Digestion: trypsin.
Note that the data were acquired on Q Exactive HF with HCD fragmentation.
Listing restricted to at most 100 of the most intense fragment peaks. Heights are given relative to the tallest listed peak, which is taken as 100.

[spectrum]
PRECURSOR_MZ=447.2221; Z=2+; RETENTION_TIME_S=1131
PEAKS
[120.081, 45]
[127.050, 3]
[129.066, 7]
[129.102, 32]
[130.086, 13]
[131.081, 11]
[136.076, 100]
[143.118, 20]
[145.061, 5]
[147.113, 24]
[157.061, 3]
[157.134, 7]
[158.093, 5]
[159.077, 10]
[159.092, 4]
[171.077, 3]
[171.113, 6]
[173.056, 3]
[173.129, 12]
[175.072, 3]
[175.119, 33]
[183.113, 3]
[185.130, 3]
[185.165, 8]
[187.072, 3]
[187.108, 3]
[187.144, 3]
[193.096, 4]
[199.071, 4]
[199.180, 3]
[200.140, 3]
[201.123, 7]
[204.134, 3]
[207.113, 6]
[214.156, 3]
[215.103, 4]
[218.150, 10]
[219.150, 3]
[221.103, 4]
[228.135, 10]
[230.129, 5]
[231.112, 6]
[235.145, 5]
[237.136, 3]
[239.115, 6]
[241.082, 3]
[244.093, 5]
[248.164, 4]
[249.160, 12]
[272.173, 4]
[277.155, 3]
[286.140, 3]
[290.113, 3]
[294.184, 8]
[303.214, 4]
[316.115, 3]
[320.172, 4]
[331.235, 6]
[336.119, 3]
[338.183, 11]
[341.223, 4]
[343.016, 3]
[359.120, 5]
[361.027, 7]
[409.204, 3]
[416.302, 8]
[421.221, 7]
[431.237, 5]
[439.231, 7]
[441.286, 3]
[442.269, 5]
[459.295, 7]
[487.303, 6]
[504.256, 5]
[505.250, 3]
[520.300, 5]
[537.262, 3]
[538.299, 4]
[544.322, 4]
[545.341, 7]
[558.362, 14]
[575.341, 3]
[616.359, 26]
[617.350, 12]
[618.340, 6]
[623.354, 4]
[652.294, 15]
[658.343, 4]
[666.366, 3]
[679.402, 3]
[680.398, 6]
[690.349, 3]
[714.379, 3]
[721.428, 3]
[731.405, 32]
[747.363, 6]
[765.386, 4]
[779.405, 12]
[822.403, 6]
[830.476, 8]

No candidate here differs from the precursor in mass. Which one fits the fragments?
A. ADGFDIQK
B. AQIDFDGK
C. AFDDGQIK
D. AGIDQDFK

D, which is AGIDQDFK.

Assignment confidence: 0.99
Assigned peaks:
147.113,y1 +K
294.184,y2 +F
409.204,y3 +D
537.262,y4 +Q
652.294,y5 +D
765.386,y6 +I
822.403,y7 +G
129.066,b2 +AG
129.102,y1-H2O
130.086,y1-NH3
277.155,y2-NH3
747.363,y6-H2O
214.156,a3
120.081,imm. F